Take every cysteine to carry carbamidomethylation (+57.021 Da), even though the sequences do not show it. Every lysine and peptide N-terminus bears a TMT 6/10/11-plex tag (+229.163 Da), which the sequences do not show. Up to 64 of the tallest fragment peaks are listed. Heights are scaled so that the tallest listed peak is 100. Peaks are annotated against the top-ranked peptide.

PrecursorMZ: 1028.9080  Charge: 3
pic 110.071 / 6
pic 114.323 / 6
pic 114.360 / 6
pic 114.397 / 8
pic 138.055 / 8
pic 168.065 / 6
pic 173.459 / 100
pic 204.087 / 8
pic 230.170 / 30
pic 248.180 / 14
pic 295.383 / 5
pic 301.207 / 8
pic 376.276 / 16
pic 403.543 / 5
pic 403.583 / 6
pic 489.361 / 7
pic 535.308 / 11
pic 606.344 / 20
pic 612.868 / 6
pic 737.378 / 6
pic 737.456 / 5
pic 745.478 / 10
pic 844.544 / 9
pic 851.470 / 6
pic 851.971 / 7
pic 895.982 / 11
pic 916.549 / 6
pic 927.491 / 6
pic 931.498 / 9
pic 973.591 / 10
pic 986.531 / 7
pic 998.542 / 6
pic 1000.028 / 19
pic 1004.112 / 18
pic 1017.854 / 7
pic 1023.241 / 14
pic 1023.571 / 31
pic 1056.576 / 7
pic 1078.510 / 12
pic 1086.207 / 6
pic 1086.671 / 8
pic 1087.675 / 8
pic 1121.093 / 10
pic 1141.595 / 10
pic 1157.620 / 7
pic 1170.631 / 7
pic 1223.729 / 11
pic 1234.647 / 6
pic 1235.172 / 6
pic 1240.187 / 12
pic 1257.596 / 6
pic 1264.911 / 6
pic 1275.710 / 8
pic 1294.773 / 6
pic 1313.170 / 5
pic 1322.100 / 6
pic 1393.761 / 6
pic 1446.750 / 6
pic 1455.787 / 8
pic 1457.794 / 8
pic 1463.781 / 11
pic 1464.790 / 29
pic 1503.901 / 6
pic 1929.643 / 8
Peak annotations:
  376.276 y1
  489.361 y2
  745.478 y4
  844.544 y5
  973.591 y6
  1086.671 y7
  1223.729 y8
  1294.773 y9
  1004.112 y13++
  1240.187 y17++
  1275.710 y18++
  301.207 b1
  535.308 b3
  606.344 b4
  1078.510 b8
  895.982 b12++
  931.498 b13++
  1000.028 b14++
  1056.576 b15++
  1121.093 b16++
  1170.631 b17++
  1234.647 b18++
  1023.241 p-NH3+++
  110.071 H immonium
  230.170 cleaved tag
  1023.571 p-NH3+++ iso1
  1087.675 y7 iso1
Candidate: ASFAPMEDKLNQAHLEVQQLK
Probability correct: 0.99
Elemental formula: C129[13C]12H229N32[15N]3O39S | Calculated mass: 3083.7046 Da | Precursor mass error: -0.8 ppm | Explained intensity: 47% | Backbone bonds with an ion: 13 of 20 | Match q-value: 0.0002 | Taxon: Homo sapiens | Residues whose order the peaks leave open: S2-F3, P5-D8, K9-Q12

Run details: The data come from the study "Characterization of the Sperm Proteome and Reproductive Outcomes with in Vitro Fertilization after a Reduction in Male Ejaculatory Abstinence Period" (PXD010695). Species sampled: Homo sapiens. Recorded for this sample: material: sperm from semen; clinical group: normal. The proteins underwent trypsin digestion. Measured on Orbitrap Fusion (HCD).